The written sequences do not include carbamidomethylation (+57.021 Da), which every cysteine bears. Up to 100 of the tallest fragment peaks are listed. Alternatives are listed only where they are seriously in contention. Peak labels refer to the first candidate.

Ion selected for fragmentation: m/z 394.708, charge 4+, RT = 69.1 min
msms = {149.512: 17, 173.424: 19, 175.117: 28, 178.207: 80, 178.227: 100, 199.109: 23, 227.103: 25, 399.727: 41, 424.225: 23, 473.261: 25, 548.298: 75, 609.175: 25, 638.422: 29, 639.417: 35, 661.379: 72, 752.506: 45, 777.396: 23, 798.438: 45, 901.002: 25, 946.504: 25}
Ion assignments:
  548.30 y3
  661.38 y4
  798.44 y5
  399.73 y5(2+)
  175.12 y1
  473.26 y6(2+)
Possible identities:
- GSIPEFFHIMK[GG]R: 0.90
Mods: a diglycine remnant of ubiquitin on K11
Elemental formula: C72H110N20O18S
Matched intensity: 37%
Cleavages seen: 5 of 11
Source protein: L-aminoadipate-semialdehyde dehydrogenase-phosphopantetheinyl transferase (AASDHPPT, Q9NRN7)
Residues: 139-150
Taxon: Homo sapiens
Order not fixed by the main ion series: G1-F6, M10-K11

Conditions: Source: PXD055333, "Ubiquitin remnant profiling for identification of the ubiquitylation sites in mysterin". Sample from Homo sapiens. Experimental condition: strain: HEK293T; material: cells; genotype: mysterin RZ finger mutant (H4509A) overexpression; extract: K-ε-GG ubiquitin remnant peptide enrichment. Proteins were digested with trypsin. Spectra from Orbitrap Fusion Lumos, fragmentation method HCD.